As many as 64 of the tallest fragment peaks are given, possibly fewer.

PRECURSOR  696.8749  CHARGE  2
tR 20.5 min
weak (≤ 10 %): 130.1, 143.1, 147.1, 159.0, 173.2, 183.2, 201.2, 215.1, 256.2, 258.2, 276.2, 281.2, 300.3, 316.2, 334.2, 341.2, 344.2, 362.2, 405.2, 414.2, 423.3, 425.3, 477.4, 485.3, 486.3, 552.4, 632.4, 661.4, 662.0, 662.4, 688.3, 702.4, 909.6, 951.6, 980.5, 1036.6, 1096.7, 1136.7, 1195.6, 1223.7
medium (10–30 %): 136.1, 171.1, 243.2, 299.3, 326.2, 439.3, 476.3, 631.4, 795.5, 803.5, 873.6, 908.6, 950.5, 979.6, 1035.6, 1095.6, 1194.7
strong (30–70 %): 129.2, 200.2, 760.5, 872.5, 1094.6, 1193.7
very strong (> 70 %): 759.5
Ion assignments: 147.1 y1 +K; 276.2 y2 +E; 439.3 y3 +Y; 552.4 y4 +L; 795.5 y6 +NE; 908.6 y7 +L; 979.6 y8 +A; 1094.6 y9 +D; 1193.7 y10 +V; 661.4 y11 2+ +K; 200.2 b2 +AK; 299.3 b3 +V; 414.2 b4 +D; 485.3 b5 +A; 129.2 y1-H2O; 258.2 y2-H2O; 183.2 b2-NH3; 281.2 b3-H2O; 136.1 imm(Y); 909.6 y7 13C; 980.5 y8 13C; 1095.6 y9 13C; 1194.7 y10 13C
Likeliest peptide: AKVDALNELYEK, firm, 99%
PTMs: none; Molecular formula: C62H101N15O21; Precursor mass error: +4.0 ppm; Intensity explained: 44%; Taxon: Nitrosopumilus maritimus; Precursor neutral mass: 1391.735 Da; Stretches of unproven order: N7-E8

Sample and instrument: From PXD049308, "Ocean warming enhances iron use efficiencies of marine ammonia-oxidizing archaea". The sample comes from Nitrosopumilus maritimus SCM1. Digested with trypsin. These spectra were measured on Orbitrap Fusion. Fragments were measured at unit resolution, so match them within 0.5 m/z.